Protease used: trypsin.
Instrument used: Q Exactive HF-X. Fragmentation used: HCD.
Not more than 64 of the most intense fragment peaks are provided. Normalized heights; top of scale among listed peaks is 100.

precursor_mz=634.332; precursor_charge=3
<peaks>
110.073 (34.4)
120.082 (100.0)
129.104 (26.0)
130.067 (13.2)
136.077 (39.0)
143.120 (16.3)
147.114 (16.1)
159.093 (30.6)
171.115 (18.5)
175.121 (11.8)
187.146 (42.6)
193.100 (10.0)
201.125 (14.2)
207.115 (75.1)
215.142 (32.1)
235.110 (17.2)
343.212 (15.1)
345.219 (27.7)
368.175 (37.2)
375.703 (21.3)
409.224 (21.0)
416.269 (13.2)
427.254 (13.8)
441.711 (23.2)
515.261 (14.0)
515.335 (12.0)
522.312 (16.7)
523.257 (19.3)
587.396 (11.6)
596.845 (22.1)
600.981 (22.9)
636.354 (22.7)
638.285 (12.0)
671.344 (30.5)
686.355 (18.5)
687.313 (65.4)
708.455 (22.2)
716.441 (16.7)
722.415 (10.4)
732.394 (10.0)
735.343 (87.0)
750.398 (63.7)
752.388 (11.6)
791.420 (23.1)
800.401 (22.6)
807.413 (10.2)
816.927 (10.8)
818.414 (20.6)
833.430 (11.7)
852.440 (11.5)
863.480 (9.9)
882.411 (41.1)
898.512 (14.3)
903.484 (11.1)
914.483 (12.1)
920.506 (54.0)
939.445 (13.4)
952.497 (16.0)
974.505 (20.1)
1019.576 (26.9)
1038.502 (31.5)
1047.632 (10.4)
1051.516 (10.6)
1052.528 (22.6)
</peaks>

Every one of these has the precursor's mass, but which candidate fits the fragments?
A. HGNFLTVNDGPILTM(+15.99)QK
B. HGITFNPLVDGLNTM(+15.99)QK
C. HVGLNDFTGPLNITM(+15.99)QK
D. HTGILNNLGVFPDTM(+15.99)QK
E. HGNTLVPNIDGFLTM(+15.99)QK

D, which is HTGILNNLGVFPDTM(+15.99)QK.

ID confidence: 0.99
Peak labels: 110.073 is Imm-H, 120.082 is Imm-F, 129.104 is y1-H2O, 143.120 is int GI-CO, 147.114 is y1, 171.115 is int GI, 368.175 is y6++, 375.703 is b7++, 409.224 is b4, 441.711 is y7++, 522.312 is b5, 523.257 is y4, 636.354 is b6, 638.285 is y5, 671.344 is y6-CH4SO, 732.394 is b7-H2O, 735.343 is y6, 750.398 is b7, 818.414 is y7-CH4SO, 863.480 is b8, 882.411 is y7, 903.484 is b9-NH3, 920.506 is b9, 974.505 is y9-CH4SO, 1019.576 is b10, 1038.502 is y9